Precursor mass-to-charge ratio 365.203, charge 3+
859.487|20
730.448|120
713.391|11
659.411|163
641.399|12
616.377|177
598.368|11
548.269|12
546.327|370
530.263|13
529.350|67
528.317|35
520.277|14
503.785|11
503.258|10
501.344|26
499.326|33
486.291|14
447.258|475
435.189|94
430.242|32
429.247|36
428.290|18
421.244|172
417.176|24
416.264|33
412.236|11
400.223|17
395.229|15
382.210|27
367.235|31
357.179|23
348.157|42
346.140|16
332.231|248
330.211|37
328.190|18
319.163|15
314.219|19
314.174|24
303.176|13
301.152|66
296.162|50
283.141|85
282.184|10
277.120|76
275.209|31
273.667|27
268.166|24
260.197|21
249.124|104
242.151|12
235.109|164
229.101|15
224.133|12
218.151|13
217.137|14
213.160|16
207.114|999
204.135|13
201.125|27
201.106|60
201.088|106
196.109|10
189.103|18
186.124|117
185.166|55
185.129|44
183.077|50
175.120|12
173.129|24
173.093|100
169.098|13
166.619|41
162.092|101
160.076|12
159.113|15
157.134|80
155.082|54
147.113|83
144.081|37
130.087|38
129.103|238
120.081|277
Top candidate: SFEALVDGKK
Confidence in the match: 99%
Bonds covered: 9 of 9; Source protein: von Willebrand factor A domain-containing protein 5A (VWA5A, O00534); Organism: Homo sapiens; Precursor neutral mass: 1092.587 Da
Identified fragments: 147.113 -> y1+ | 275.209 -> y2+ | 332.231 -> y3+ | 166.619 -> y3++ | 447.258 -> y4+ | 224.133 -> y4++ | 546.327 -> y5+ | 273.667 -> y5++ | 659.411 -> y6+ | 330.211 -> y6++ | 730.448 -> y7+ | 859.487 -> y8+ | 503.785 -> y9++ | 235.109 -> b2+ | 435.189 -> b4+ | 548.269 -> b5+ | 129.103 -> y1-H2O+ | 130.087 -> y1-NH3+ | 314.219 -> y3-H2O+ | 429.247 -> y4-H2O+ | 528.317 -> y5-H2O+ | 641.399 -> y6-H2O+ | 421.244 -> y8-H2O++ | 346.140 -> b3-H2O+ | 417.176 -> b4-H2O+ | 530.263 -> b5-H2O+ | 207.114 -> a2+ | 520.277 -> a5+ | 157.134 -> internal-AL-CO | 173.093 -> internal-EA-CO | 183.077 -> internal-EA-H2O | 185.129 -> internal-AL | 185.166 -> internal-LV-CO | 186.124 -> internal-GK | 201.088 -> internal-EA | 213.160 -> internal-LV | 249.124 -> internal-FE-CO | 277.120 -> internal-FE | 296.162 -> internal-EAL-H2O | 301.152 -> internal-DGK | 314.174 -> internal-EAL | 328.190 -> internal-LVD | 348.157 -> internal-FEA | 400.223 -> internal-VDGK | 120.081 -> imm F

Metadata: Sample source (organism): Homo sapiens. Fragmentation was carried out by HCD.